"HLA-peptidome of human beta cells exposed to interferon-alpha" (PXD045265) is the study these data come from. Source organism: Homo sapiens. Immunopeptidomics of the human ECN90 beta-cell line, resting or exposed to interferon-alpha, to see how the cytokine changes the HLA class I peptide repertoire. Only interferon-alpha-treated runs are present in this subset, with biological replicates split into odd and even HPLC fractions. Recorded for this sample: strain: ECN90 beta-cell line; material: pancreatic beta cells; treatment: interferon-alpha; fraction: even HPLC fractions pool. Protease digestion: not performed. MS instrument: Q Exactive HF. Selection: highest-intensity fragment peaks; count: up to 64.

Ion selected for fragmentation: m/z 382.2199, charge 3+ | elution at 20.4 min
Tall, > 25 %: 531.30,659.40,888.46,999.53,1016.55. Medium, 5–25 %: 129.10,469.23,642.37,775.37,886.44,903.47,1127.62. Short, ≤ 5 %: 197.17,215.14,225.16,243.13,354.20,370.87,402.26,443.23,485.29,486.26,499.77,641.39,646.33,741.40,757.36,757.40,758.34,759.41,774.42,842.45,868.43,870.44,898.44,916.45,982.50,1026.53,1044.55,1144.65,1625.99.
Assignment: KLEDARREK (prob. 99%)
PTMs: none | Theoretical neutral mass: 1143.6360 Da | Error: +1.6 ppm | Intensity explained: 65% | Bond coverage: 5 of 8 | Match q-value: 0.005 | Neutral mass: 1143.638 Da | Order not shown by the fragments: A5-E8
Ion assignments: 129.10 [y1-H2O], 215.14 [internal LE-CO], 225.16 [b2-NH3], 243.13 [internal LE], 354.20 [b3-NH3], 443.23 [y7-H2O^2], 469.23 [b4-NH3], 486.26 [b4], 499.77 [b8^2], 641.39 [y5-H2O], 642.37 [y5-NH3], 659.40 [y5], 757.40 [y6-NH3], 774.42 [y6], 886.44 [y7-NH3], 903.47 [y7], 999.53 [y8-NH3], 1016.55 [y8], 1144.65 [precursor]